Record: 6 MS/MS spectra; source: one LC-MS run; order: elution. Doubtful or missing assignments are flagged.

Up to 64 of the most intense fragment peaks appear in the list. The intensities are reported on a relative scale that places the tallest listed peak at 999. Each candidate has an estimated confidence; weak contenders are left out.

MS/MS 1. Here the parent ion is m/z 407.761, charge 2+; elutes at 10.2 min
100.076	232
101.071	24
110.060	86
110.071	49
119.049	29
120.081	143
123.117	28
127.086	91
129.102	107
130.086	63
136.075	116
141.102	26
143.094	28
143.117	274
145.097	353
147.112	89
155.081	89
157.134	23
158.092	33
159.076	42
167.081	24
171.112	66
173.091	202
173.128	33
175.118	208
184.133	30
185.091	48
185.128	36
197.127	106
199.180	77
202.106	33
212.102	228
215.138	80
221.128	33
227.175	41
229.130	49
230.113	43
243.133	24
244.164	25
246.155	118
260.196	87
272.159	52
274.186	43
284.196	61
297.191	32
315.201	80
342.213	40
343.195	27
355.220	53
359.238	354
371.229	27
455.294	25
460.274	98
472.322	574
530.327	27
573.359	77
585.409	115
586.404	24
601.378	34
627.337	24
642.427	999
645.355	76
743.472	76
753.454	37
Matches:
- ATGLLLAR [99%]
Modified residues: none
Molecular formula: C36H67N11O10
Calculated mass: 813.5072 Da
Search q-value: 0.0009
Residues the ladder does not order: none
What each peak is:
internal GL-CO: 143.117
a2: 145.097
b2-H2O: 155.081
internal LA-CO: 157.134
y1-NH3: 158.092
internal TG: 159.076
internal GL: 171.112
b2: 173.091
y1: 175.118
internal LA: 185.128
internal LL-CO: 199.180
b3-H2O: 212.102
internal LL: 227.175
y2-NH3: 229.130
b3: 230.113
y2: 246.155
internal TGL: 272.159
internal GLL: 284.196
a4: 315.201
y3-NH3: 342.213
b4: 343.195
y3: 359.238
y4-NH3: 455.294
y4: 472.322
y5: 585.409
y6: 642.427
y7: 743.472

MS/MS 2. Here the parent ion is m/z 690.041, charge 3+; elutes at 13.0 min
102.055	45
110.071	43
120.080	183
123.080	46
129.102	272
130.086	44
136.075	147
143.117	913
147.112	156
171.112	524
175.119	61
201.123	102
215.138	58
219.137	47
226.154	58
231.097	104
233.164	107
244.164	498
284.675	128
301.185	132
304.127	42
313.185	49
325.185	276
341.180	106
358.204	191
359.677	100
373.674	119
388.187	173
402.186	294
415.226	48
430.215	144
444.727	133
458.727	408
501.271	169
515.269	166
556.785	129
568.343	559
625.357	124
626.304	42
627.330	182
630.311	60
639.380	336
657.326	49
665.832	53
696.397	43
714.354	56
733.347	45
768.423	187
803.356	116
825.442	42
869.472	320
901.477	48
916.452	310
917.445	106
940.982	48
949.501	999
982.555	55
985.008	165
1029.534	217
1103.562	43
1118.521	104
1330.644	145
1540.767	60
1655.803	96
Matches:
- GVAPEEHPVLLTEQPLNPK [99%]
Modified residues: none
Molecular formula: C93H150N24O29
Calculated mass: 2067.1001 Da
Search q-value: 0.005
Residues the ladder does not order: G1-P4, E5-V9, L11-T12, P15-L16
What each peak is:
Imm-E: 102.055
Imm-H: 110.071
a2: 129.102
y1-NH3: 130.086
y1: 147.112
y2-H2O: 226.154
y2: 244.164
y5²⁺: 284.675
b4: 325.185
y3-NH3: 341.180
y3: 358.204
b9²⁺: 458.727
b10²⁺: 515.269
y5: 568.343
y6: 696.397
y7: 825.442
b9: 916.452
b10: 1029.534

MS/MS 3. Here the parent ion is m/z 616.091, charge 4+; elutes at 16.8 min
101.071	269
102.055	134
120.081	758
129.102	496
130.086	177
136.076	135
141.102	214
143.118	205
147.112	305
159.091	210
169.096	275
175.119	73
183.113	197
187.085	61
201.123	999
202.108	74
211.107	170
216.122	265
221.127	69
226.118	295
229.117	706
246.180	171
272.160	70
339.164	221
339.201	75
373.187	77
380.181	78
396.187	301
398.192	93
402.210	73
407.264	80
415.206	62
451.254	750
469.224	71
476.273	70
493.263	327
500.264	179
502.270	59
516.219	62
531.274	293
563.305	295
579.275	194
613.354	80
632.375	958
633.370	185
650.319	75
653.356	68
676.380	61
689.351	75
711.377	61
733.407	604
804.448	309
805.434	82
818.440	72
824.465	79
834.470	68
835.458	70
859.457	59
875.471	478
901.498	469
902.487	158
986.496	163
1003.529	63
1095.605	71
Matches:
- VETGIIKPGM(ox)VVTFAPAGLSTEVK with an M+1 precursor [90%]
Modified residues: oxidation on M10
Molecular formula: C111H186N26O34S
Calculated mass: 2459.3345 Da
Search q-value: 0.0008
Residues the ladder does not order: V1-E2, T3-I5, K7-A15, T21-E22
What each peak is:
Imm-E: 102.055
Imm-F: 120.081
y1-H2O: 129.102
y1-NH3: 130.086
internal AP-CO: 141.102
y1: 147.112
internal AP: 169.096
a2: 201.123
b2-H2O: 211.107
internal PAG: 226.118
b2: 229.117
y2: 246.180
internal TGI: 272.160
internal PAGL: 339.201
y9²⁺: 451.254
y4: 476.273
b5: 500.264
y5: 563.305
b6: 613.354
y6: 676.380
y7: 733.407
y8: 804.448
y9: 901.498

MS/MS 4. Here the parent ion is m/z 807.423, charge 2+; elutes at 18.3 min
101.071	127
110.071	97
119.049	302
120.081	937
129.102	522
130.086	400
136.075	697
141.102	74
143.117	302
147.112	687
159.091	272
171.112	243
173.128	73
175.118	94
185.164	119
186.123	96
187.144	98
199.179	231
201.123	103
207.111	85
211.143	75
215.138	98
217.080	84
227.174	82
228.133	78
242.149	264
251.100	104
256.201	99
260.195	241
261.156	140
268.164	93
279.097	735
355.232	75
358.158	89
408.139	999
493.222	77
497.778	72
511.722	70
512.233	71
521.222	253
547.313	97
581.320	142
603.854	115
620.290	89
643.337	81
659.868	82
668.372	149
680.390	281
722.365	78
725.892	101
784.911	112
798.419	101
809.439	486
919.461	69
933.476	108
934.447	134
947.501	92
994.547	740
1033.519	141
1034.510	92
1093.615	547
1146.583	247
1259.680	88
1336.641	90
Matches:
- YDEIVK(cam)EVSSFIK [70%]
What each peak is:
Imm-F: 120.081
y1-H2O: 129.102
y1-NH3: 130.086
Imm-Y: 136.075
y1: 147.112
a2: 251.100
y2: 260.195
b2: 279.097
internal DEI: 358.158
b3: 408.139
y8²⁺: 497.778
b4: 521.222
y9²⁺: 547.313
y5: 581.320
y10²⁺: 603.854
b5: 620.290
y11-NH3²⁺: 659.868
y11²⁺: 668.372
y6: 680.390
y12²⁺: 725.892
precursor-H2O²⁺: 798.419
y7: 809.439
b7: 934.447
y8: 994.547
b8: 1033.519
y9: 1093.615
b11-H2O: 1336.641

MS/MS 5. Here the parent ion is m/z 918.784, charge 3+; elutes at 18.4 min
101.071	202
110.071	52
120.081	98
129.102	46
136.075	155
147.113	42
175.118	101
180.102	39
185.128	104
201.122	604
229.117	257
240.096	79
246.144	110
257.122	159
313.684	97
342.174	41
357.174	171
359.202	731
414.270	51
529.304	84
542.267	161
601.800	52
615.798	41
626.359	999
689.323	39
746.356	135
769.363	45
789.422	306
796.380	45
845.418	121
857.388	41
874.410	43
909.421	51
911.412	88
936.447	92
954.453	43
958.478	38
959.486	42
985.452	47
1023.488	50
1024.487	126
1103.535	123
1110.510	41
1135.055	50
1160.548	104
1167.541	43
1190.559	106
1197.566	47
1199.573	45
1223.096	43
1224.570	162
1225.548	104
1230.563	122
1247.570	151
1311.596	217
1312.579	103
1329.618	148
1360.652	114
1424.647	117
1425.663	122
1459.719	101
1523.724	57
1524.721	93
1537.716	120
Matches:
- DLQQGFYQHIVLSGGSSM(ox)YPGLPSR with an M+1 precursor [99%]
Modified residues: oxidation on M18
Molecular formula: C122H185N33O38S
Calculated mass: 2752.3279 Da
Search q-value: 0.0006
Residues the ladder does not order: D1-L2, G5-F6, Y7-I10, V11-L12, G21-L22, P23-S24
What each peak is:
Imm-Q: 101.071
Imm-H: 110.071
Imm-F: 120.081
Imm-Y: 136.075
y1: 175.118
y3²⁺: 180.102
a2: 201.122
b2: 229.117
internal QQ: 257.122
y6²⁺: 313.684
y3-NH3: 342.174
b3: 357.174
y3: 359.202
y5: 529.304
internal YQHI: 542.267
b10²⁺: 615.798
y6: 626.359
b6: 689.323
y7: 789.422
y8: 936.447
y9-CH4SO: 959.486
y9: 1023.488
y19-NH3²⁺: 1024.487
y10: 1110.510
y21²⁺: 1135.055
y11: 1167.541
y22-NH3²⁺: 1190.559
y12: 1224.570
y13: 1311.596
y15: 1523.724
y15 iso1: 1524.721

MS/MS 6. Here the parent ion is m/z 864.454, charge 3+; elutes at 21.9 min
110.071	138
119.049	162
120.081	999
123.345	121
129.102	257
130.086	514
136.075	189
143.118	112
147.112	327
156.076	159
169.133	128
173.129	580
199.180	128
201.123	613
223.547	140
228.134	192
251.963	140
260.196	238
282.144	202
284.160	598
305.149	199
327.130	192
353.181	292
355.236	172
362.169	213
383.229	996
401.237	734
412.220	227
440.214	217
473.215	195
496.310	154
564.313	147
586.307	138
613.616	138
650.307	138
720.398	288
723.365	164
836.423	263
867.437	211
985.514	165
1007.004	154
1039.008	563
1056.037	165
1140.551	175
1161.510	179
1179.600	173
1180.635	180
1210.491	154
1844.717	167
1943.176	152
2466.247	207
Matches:
- TVTVIPGDGIGPEITSSVM(ox)GVFQAAK with an M+1 precursor [90%]
Modified residues: oxidation on M19
Molecular formula: C114H188N28O38S
Calculated mass: 2589.3360 Da
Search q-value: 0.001
Residues the ladder does not order: T1-V2, T3-V4, P6-V18, G20-V21, F22-A25
What each peak is:
Imm-F: 120.081
y1-H2O: 129.102
y1-NH3: 130.086
y1: 147.112
a2: 173.129
b2: 201.123
internal GIG: 228.134
b3-H2O: 284.160
internal PGDG: 327.130
b4-H2O: 383.229
b4: 401.237
internal PGDGI: 440.214
b5-H2O: 496.310
y5: 564.313
y7: 720.398
y8: 867.437
y21²⁺: 1039.008

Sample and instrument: The study's record names Dictyostelium discoideum and Salmonella enterica subsp. enterica serovar Typhimurium str. 14028S. Conditions of this sample: fraction: gel slice 7. The sample was digested using trypsin. Instrument: Q Exactive, HCD.